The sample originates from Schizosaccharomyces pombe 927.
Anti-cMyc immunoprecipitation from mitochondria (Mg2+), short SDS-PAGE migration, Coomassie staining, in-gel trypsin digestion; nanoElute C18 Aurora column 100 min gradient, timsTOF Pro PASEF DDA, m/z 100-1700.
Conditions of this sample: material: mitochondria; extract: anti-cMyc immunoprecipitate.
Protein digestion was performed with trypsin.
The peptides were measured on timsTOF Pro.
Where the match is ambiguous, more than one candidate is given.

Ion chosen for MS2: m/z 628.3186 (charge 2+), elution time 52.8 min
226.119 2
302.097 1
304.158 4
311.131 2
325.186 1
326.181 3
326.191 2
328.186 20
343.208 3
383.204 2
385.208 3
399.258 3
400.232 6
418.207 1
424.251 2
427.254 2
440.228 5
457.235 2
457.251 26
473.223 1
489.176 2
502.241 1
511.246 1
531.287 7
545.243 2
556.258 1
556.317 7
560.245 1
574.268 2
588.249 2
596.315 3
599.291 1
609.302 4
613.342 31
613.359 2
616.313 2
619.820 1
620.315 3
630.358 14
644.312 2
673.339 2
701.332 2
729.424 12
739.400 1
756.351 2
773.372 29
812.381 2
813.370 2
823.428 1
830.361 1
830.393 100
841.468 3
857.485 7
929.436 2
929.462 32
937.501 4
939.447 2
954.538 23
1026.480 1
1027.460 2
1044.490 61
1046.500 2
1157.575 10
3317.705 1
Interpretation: DGEPQVVLNER - 99%
Mods: none | Molecular formula: C52H86N16O20 | Share of listed intensity explained: 16% | Bonds covered: 7 of 10 | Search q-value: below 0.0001 | From protein: Glucosidase 2 subunit alpha (gls2, Q9US55) | Location: 182-192 | Species: Schizosaccharomyces pombe | Measured neutral mass: 1254.623 Da
Annotated peaks:
226.119 2 unknown
302.097 1 b3
304.158 4 y2
311.131 2 unknown
325.186 1 int PQV
326.181 3 unknown
326.191 2 unknown
328.186 20 unknown
343.208 3 unknown
383.204 2 unknown
385.208 3 unknown
399.258 3 unknown
400.232 6 unknown
418.207 1 y3
424.251 2 unknown
427.254 2 unknown
440.228 5 unknown
457.235 2 unknown
457.251 26 unknown
473.223 1 unknown
489.176 2 unknown
502.241 1 unknown
511.246 1 unknown
531.287 7 y4
545.243 2 unknown
556.258 1 unknown
556.317 7 unknown
560.245 1 unknown
574.268 2 unknown
588.249 2 unknown
596.315 3 unknown
599.291 1 unknown
609.302 4 unknown
613.342 31 unknown
613.359 2 unknown
616.313 2 unknown
619.820 1 unknown
620.315 3 unknown
630.358 14 y5
644.312 2 unknown
673.339 2 unknown
701.332 2 unknown
729.424 12 y6
739.400 1 unknown
756.351 2 unknown
773.372 29 unknown
812.381 2 unknown
813.370 2 unknown
823.428 1 unknown
830.361 1 unknown
830.393 100 unknown
841.468 3 unknown
857.485 7 y7
929.436 2 unknown
929.462 32 unknown
937.501 4 y8-NH3
939.447 2 unknown
954.538 23 y8
1026.480 1 unknown
1027.460 2 unknown
1044.490 61 unknown
1046.500 2 unknown
1157.575 10 unknown
3317.705 1 unknown
Further peaks fit a co-eluting peptide: VLDVGC(cam)GVGGPAR, 2+, precursor 628.82. Ions: b3 328.19, y3 343.21, y4 400.23, b4 427.25, y5 457.25, y6 556.32, y7 613.34, b7 701.33, y8 773.37, y9 830.39, y10 929.46, y11 1044.49, y12 1157.58